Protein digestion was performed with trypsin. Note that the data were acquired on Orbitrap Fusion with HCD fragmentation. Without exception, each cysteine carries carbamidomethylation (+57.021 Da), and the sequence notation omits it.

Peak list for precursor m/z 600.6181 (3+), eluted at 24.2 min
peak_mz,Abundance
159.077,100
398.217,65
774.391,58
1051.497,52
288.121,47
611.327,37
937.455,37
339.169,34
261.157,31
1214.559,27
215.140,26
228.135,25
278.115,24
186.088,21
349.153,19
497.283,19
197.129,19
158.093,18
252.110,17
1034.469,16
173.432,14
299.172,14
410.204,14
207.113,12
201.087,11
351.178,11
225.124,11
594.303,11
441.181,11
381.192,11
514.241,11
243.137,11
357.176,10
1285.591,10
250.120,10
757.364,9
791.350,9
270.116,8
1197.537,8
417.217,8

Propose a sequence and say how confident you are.
  SAELNAYNYYNVHNK (near certain, 99%)

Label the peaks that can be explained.
158.093: internal NA-CO | 159.077: b2 | 186.088: internal NA | 201.087: internal AE | 228.135: internal LN | 250.120: internal YN-CO | 252.110: internal HN | 261.157: y2 | 278.115: internal YN | 288.121: b3 | 299.172: internal LNA | 339.169: internal ELN-H2O | 349.153: internal NAY | 351.178: internal NVH | 357.176: internal ELN | 381.192: y3-NH3 | 398.217: y3 | 441.181: internal YNY | 497.283: y4 | 514.241: internal YNVH | 594.303: y5-NH3 | 611.327: y5 | 757.364: y6-NH3 | 774.391: y6 | 937.455: y7 | 1034.469: y8-NH3 | 1051.497: y8 | 1197.537: y9-NH3 | 1214.559: y9 | 1285.591: y10